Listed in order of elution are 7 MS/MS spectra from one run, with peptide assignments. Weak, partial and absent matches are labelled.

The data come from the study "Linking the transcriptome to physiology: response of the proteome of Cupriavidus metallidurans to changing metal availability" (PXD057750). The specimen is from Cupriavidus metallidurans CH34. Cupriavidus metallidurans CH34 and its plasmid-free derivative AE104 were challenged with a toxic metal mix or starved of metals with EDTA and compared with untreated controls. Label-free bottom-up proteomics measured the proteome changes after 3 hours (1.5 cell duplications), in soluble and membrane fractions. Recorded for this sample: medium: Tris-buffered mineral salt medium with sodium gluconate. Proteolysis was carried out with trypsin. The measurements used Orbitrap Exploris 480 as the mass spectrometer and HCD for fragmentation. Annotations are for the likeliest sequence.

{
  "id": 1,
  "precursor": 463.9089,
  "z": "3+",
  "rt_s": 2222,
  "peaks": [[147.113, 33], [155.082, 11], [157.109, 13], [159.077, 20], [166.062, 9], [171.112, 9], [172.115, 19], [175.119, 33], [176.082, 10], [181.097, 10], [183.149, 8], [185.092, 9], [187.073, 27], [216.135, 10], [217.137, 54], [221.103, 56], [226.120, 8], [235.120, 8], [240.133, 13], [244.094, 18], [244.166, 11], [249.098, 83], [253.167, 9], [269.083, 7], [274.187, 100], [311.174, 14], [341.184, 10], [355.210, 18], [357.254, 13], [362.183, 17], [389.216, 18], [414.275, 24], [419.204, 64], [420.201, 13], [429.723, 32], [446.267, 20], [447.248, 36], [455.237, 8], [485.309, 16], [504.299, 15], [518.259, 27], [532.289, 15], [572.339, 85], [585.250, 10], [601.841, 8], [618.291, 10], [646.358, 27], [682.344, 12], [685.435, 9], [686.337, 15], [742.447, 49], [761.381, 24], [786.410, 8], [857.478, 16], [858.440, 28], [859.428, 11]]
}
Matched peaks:
175.119  y1
274.187  y2
389.216  y3
518.259  y4
646.358  y5
761.381  y6
858.440  y7
429.723  y7^2
249.098  b2
362.183  b3
419.204  b4
532.289  b5
157.109  y1-H2O
221.103  a2
171.112  internal LG
341.184  internal PDK
585.250  internal PDKED
What it could be:
1. (pyro)-EHLGLPDKEDVR (possible)

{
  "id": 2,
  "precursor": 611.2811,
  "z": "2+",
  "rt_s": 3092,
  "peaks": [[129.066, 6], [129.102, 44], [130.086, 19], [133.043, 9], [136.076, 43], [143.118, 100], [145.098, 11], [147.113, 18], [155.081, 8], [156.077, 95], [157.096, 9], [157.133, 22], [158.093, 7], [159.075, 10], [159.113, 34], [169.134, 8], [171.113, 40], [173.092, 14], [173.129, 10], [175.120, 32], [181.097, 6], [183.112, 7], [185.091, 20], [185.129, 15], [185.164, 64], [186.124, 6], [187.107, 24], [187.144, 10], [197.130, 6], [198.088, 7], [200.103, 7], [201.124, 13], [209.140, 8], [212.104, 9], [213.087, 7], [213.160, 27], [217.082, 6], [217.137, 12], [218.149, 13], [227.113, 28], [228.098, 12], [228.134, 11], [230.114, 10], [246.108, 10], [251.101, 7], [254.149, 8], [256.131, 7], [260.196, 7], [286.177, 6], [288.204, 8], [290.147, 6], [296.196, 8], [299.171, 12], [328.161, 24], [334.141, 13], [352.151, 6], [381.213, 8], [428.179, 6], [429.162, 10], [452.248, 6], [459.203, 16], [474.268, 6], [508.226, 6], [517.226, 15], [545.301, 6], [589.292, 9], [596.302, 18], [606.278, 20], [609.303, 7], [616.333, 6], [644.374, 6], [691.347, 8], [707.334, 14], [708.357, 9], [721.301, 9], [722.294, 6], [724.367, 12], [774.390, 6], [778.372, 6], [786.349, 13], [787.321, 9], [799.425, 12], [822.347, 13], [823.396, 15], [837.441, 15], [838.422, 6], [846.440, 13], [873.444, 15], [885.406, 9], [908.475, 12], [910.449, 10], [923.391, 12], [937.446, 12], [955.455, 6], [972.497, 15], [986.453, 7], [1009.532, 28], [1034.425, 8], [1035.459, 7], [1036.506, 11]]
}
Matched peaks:
156.077  y1
227.113  y2
328.161  y3
459.203  y4
606.278  y5
721.301  y6
822.347  y7
923.391  y8
171.113  b2
299.171  b3
352.151  y6-H2O^2
1034.425  y9-NH3
517.226  y9-H2O^2
143.118  a2
What it could be:
1. AVQTTDFMTAH (confident)
Molecular formula: C52H80N14O18S | Theoretical neutral mass: 1220.5496 Da | Share of listed intensity explained: 27% | From protein: GMP synthase [glutamine-hydrolyzing] (guaA, Q1LND0) | Position in protein: 488-498

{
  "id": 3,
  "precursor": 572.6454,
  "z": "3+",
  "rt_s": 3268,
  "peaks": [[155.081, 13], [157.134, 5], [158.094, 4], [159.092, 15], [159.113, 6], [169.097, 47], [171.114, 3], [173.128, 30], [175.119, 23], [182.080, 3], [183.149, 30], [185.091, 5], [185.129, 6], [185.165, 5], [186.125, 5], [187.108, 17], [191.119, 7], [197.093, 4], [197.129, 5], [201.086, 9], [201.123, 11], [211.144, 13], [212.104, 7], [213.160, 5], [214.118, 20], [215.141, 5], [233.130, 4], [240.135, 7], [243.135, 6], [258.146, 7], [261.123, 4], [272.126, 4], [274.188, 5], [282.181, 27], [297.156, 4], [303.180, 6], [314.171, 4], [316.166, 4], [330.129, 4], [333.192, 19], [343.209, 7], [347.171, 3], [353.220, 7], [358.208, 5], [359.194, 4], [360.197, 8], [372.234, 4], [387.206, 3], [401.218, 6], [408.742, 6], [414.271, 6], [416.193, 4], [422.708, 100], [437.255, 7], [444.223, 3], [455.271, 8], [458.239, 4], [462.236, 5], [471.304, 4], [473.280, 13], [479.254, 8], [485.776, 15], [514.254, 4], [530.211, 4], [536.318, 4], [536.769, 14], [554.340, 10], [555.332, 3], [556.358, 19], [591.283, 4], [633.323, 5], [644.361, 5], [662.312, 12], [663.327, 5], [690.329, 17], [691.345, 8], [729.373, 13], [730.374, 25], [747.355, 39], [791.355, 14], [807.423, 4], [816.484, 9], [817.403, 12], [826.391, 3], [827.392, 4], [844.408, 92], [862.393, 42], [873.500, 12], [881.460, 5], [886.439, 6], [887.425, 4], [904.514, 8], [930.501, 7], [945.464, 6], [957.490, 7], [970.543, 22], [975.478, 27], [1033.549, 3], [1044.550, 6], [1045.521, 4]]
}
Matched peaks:
175.119  y1
274.188  y2
556.358  y4
816.484  y6
408.742  y6^2
873.500  y7
437.255  y7^2
970.543  y8
485.776  y8^2
347.171  b3
158.094  y1-NH3
416.193  b4-H2O
191.119  a2
What it could be:
1. FAQSVAAAPGPYPK(cam)VR (possible)

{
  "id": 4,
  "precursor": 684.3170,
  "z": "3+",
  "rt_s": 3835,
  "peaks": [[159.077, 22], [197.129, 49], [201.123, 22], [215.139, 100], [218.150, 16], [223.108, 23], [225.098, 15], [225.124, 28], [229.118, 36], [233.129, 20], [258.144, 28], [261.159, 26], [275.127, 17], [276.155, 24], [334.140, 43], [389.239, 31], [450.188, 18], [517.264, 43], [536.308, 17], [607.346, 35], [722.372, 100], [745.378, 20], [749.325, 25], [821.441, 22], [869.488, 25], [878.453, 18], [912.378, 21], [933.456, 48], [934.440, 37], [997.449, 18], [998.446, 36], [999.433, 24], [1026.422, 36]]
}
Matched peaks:
276.155  y2
389.239  y3
536.308  y4
607.346  y5
722.372  y6
821.441  y7
878.453  y8
258.144  y2-H2O
225.124  b2-H2O
749.325  b7-H2O
912.378  b8-H2O
1026.422  b9-H2O
215.139  a2
225.098  internal SH
261.159  internal FL
334.140  internal N(deam)AF
What it could be:
1. ELGQSHDYNEGVN(deam)AFLEK (probable)
Molecular formula: C89H131N23O33 | Theoretical neutral mass: 2049.9280 Da | Share of listed intensity explained: 55% | From protein: Acyl-CoA hydratase (paaG, Q1LIJ1) | Position in protein: 255-272

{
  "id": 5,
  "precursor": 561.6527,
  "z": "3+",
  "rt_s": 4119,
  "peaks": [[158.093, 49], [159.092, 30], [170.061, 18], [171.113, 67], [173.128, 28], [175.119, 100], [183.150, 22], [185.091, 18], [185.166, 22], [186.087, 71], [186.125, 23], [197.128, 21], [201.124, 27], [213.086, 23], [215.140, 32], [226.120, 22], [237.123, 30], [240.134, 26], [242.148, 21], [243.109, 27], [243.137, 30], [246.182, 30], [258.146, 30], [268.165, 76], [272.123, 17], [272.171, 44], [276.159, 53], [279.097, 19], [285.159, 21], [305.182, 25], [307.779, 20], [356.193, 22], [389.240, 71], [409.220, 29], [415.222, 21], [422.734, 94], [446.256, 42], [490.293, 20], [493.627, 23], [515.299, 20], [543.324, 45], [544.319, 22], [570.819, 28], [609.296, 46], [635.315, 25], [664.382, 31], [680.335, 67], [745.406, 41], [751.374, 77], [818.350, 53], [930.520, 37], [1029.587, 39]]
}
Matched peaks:
246.182  y2
446.256  y4
745.406  y7
930.520  y8
1029.587  y9
515.299  y9^2
664.382  y12^2
171.113  b2
285.159  b3
356.193  b4
570.819  y10-NH3^2
What it could be:
1. AVNAGLQVK(cam)EVAEAVK (likely)

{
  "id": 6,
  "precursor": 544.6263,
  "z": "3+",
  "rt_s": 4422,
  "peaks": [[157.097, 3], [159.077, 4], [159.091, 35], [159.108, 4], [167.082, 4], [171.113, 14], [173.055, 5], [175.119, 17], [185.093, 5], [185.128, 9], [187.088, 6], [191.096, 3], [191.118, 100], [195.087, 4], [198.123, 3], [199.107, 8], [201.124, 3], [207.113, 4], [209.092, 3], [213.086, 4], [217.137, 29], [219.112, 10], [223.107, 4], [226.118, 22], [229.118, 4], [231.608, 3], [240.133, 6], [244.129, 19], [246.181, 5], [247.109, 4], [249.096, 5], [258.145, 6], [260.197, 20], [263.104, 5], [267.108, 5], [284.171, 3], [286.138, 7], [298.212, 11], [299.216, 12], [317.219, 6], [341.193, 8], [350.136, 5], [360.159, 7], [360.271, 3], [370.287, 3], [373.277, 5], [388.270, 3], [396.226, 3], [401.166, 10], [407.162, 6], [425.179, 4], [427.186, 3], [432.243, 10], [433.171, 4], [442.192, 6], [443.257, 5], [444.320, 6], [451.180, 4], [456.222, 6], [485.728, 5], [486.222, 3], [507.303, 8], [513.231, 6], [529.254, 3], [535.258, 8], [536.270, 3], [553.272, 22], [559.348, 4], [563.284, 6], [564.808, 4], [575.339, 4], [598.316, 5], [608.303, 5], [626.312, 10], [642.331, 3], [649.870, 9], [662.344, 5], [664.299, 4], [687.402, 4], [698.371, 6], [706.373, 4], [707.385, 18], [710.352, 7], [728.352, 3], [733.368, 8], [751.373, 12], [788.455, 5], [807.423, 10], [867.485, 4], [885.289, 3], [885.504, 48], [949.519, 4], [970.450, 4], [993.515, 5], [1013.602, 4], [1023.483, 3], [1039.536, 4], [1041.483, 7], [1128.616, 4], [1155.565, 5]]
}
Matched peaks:
260.197  y2
373.277  y3
444.320  y4
559.348  y5
687.402  y6
788.455  y7
885.504  y8
443.257  y8^2
1013.602  y9
507.303  y9^2
1128.616  y10
564.808  y10^2
649.870  y12^2
707.385  y13^2
219.112  b2
867.485  y8-H2O
698.371  y13-H2O^2
191.118  a2
286.138  internal N(deam)GL
298.212  internal ALL
401.166  internal N(deam)GLD
442.192  internal PTQD
513.231  internal PTQDA
626.312  internal PTQDAL
What it could be:
1. AFN(deam)GLDKPTQDALLK (probable)
Molecular formula: C73H118N18O24 | Theoretical neutral mass: 1630.8566 Da | Share of listed intensity explained: 38% | From protein: TRAP-type transporter, periplasmic component / DctP analogue (Rmet_1874, Q1LM73) | Position in protein: 243-257

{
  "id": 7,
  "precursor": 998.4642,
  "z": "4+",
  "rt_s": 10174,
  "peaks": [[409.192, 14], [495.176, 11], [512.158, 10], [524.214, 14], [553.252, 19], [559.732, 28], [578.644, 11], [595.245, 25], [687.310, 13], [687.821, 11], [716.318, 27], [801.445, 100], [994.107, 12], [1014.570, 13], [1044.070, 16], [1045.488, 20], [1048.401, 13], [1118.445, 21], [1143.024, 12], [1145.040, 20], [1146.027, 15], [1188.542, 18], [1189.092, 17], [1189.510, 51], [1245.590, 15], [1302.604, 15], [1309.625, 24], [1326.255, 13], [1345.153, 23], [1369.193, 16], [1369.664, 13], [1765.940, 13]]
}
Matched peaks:
801.445  y7
1014.570  y9
1145.040  y20^2
1188.542  y21^2
1309.625  y23^2
1345.153  y24^2
553.252  b5
716.318  b6
409.192  b7^2
524.214  b9^2
1118.445  b10
559.732  b10^2
1189.510  b11
595.245  b11^2
1302.604  b12
687.310  b13^2
495.176  internal YTDD
What it could be:
1. HIC(cam)AAYTDDAALAELSSLC(cam)EAVSTEFENVPSISLER and a sodium ion in place of a proton (+21.982 Da), position not fixed by the fragments (possible)